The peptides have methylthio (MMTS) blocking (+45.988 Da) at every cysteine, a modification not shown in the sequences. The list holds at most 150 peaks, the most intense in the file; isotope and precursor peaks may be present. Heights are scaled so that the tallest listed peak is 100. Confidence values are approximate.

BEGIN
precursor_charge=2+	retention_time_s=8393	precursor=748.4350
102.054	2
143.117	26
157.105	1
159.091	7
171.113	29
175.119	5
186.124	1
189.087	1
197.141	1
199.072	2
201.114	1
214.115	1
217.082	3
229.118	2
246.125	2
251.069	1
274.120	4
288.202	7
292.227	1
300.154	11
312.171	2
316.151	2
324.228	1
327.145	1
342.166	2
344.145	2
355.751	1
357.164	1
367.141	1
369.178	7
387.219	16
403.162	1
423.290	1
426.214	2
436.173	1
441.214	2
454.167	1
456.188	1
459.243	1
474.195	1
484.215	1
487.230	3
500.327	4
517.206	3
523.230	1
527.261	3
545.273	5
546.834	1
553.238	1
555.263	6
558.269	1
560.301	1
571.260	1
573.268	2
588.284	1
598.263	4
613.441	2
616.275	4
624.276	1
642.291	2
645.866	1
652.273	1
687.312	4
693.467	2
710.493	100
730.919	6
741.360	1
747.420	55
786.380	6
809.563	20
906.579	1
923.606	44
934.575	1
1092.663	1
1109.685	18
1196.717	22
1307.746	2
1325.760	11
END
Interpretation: AVESWNVPLLVIR (near certain)
PTMs: none; Elemental formula: C70H114N18O18; Precursor mass error: -0.3 ppm; Cleavages seen: 9 of 12; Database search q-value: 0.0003; Protein: VWFA domain-containing protein (HPBE_LOCUS5306, A0A3P8AHZ4); Position in protein: 2074-2086; Taxon: Heligmosomoides polygyrus
Identified fragments: [(102.05, "Imm-E"), (143.12, "a2"), (159.09, "Imm-W"), (171.11, "b2"), (175.12, "y1"), (189.09, "internal ES-CO"), (199.07, "internal ES-H2O"), (217.08, "internal ES"), (229.12, "internal VE"), (246.13, "internal SW-CO"), (274.12, "internal SW"), (288.20, "y2"), (300.15, "b3"), (316.15, "internal VES"), (324.23, "internal PLL"), (355.75, "y6++"), (369.18, "b4-H2O"), (403.16, "internal ESW"), (487.23, "internal SWNV"), (517.21, "internal ESWN"), (545.27, "a5"), (546.83, "y9-NH3++"), (555.26, "b5-H2O"), (573.27, "b5"), (613.44, "y5"), (687.31, "b6"), (693.47, "y6-NH3"), (710.49, "y6"), (786.38, "b7"), (809.56, "y7"), (906.58, "y8-NH3"), (923.61, "y8"), (1092.66, "y9-NH3"), (1109.69, "y9"), (1196.72, "y10"), (1307.75, "y11-H2O"), (1325.76, "y11")]

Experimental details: Organism: Heligmosomoides polygyrus bakeri. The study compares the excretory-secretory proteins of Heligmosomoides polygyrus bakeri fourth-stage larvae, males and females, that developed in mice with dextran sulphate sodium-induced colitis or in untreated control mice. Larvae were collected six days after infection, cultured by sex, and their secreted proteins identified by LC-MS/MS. Recorded for this sample: material: excretory-secretory products; time: L4 stage (6 days post infection). Protein cleavage by trypsin. The instrument in this experiment was LTQ Orbitrap Elite.